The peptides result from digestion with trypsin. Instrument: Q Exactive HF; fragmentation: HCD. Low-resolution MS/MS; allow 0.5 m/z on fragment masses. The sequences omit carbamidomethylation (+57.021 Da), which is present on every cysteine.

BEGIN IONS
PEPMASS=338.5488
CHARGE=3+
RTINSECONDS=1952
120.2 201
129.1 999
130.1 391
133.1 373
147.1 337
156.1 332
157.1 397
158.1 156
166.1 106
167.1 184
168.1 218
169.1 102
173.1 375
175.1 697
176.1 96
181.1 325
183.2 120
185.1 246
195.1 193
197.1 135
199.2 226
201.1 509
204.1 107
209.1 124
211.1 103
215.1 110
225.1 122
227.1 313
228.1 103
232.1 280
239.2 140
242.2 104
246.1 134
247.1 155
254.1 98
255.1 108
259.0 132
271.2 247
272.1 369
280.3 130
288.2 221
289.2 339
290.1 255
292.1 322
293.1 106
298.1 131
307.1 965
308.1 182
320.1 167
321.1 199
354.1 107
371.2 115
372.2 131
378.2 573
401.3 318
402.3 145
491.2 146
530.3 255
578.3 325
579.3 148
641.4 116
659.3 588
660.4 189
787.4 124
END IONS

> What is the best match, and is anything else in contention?
LIKEELIR
Estimated probability: 0.90

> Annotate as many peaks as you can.
307.1 is b5^2, 175.1 is y1, 659.3 is y5, 201.1 is y3^2, 157.1 is y1-18, 401.3 is y3, 227.1 is b2, 530.3 is y4, 271.2 is y2-17, 199.2 is a2, 288.2 is y2, 660.4 is y5 iso1, 787.4 is y6

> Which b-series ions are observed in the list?
b2 and b5.